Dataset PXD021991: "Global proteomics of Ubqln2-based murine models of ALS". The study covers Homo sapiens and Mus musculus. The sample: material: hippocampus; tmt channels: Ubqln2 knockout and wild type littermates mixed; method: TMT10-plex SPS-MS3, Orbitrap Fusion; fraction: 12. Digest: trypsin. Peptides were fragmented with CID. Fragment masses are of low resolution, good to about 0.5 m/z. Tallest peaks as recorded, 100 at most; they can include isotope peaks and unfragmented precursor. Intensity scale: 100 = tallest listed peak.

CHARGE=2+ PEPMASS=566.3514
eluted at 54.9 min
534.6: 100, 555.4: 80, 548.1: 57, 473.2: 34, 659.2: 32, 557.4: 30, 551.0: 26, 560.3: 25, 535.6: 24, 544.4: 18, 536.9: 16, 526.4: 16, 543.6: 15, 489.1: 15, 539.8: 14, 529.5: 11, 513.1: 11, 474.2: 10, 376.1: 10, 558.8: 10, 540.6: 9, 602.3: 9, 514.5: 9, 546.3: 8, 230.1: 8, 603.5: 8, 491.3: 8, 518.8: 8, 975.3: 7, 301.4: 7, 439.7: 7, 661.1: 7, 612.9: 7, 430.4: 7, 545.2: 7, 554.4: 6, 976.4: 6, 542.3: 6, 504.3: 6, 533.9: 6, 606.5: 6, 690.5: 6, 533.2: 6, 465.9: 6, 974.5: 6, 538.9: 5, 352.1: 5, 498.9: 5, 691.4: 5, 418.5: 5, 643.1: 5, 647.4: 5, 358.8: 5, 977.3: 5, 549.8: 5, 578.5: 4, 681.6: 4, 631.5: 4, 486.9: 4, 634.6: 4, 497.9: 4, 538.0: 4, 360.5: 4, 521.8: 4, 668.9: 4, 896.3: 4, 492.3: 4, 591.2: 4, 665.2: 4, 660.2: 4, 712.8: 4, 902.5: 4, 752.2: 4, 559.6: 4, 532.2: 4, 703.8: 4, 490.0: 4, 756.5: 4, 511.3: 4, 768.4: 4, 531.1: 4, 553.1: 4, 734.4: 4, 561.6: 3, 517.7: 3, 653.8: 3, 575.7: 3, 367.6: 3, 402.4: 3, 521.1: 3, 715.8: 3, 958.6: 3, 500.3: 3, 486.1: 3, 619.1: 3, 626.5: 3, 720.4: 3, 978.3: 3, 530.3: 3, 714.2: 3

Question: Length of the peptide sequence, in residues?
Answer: Residue count: 7.

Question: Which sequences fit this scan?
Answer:
* [+229.1629]-GMAAVPK[+229.1629] | 90%

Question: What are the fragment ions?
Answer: [(376.1, "y1"), (473.2, "y2"), (489.1, "b3"), (560.3, "b4"), (659.2, "b5"), (557.4, "parent-18^2"), (474.2, "y2 M+1"), (490.0, "b3 M+1"), (660.2, "b5 M+1")]

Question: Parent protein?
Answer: Glutamate decarboxylase 1 (GAD1, Q99259, Homo sapiens), residues 275 to 281 (other genes whose proteins hold it: 1).

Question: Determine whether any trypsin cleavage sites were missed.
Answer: No, none.

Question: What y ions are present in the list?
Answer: y1 and y2.

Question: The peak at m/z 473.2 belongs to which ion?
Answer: Peak at m/z 473.2, assigned y2: the last 2 residues (PK), charge 1+.